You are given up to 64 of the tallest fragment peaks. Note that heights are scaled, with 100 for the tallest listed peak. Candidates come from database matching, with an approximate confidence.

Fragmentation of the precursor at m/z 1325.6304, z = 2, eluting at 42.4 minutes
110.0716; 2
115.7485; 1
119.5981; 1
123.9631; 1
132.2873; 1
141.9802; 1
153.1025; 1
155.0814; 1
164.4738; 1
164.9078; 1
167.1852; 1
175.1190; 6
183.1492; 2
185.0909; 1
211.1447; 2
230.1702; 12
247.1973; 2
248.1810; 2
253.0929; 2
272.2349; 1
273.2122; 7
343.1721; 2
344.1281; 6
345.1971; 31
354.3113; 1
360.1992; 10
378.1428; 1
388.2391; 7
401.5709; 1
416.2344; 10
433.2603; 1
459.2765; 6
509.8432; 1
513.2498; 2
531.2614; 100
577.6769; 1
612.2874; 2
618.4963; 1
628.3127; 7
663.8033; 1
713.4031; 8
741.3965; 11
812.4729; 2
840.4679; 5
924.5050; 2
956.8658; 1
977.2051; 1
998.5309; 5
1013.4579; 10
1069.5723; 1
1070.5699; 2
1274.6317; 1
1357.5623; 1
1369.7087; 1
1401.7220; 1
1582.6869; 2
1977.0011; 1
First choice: (tmt)-DADPLVTGAPGAPMDLQC(cam)HDANR [99%]
Monoisotopic mass: 2649.2478 Da
Mass error: -0.6 ppm
Backbone bonds with an ion: 12 of 22
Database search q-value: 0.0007
Precursor neutral mass: 2649.246 Da
Annotated peaks: {"110.0716": "imm(H)", "155.0814": "int PG", "175.1190": "y1", "183.1492": "int PL-CO", "211.1447": "int PL", "230.1702": "cleaved tag", "253.0929": "int HD", "343.1721": "y3-NH3", "344.1281": "int PMD", "345.1971": "b1", "360.1992": "y3", "388.2391": "a2", "416.2344": "b2", "513.2498": "b3-H2O", "531.2614": "b3", "612.2874": "y5", "628.3127": "b4", "713.4031": "a5", "741.3965": "b5", "812.4729": "a6", "840.4679": "b6", "998.5309": "b8", "1013.4579": "y8", "1069.5723": "b9", "1070.5699": "b9+i"}

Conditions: Sample species: Mus musculus. The sample: strain: C57BL/6 background; material: tibialis anterior muscle; health: mixed: healthy and Duchenne muscular dystrophy models; time: 80 weeks of age; multiplexed genotypes: wild type, mdx, mdx52 (3 mice each); fraction: IEF fraction 14. Protein digestion was performed with trypsin. Instrument and fragmentation method: Q Exactive, HCD.